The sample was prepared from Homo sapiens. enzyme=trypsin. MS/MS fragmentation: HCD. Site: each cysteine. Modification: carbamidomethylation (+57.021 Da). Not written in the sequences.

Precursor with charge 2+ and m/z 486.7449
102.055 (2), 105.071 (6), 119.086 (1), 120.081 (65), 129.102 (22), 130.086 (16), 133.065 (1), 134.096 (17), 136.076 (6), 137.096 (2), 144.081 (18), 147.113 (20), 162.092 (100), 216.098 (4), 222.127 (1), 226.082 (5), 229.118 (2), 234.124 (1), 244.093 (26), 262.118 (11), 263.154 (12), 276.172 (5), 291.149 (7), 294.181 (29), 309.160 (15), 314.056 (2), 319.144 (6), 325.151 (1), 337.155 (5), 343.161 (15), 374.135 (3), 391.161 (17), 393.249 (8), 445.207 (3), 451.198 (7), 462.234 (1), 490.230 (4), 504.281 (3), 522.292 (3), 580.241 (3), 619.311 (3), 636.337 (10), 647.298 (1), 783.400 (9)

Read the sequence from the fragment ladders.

The 2+ precursor ion, m/z 486.7449, has neutral mass 971.475 Da.

Take water plus a proton (19.018) as the start and read the y series from the C-terminus:
y1 147.113: +128.095 = K
y2 294.181: +147.068 = F
y3 393.249: +99.068 = V
y4 522.292: +129.043 = E
y5 636.337: +114.045 = N
y6 783.400: +147.063 = F
From the last y ion up to MH+: 189.08 = F with the terminal +42.01

b fragments, read from the N-terminus, starting with one proton (1.007):
b(n) 337.155: +336.148 = residues not identified by this step
b(n) 451.198: +114.043 = N
b(n) 580.241: +129.043 = E
End of the b ladder to MH+ - H2O: 374.23 = residues not identified by this step

Calculated mass 971.475 Da; matched peptide [Acetyl]-FFNEVFK.

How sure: near certain
Ions assigned: y1 147.113; y2 294.181; y3 393.249; y4 522.292; y5 636.337; y6 783.400; b2 337.155; b3 451.198; b4 580.241; y1-H2O 129.102; y1-NH3 130.086; y2-H2O 276.172; y4-H2O 504.281; y5-NH3 619.311; b2-H2O 319.144; a1 162.092; a2 309.160; int. NE-CO 216.098; int. NE-H2O 226.082; int. EV 229.118; int. FN-CO 234.124; int. NE 244.093; int. FN 262.118; int. NEV-H2O 325.151; int. NEV 343.161; int. FNE 391.161; int. FNEV 490.230; imm E 102.055; imm F 120.081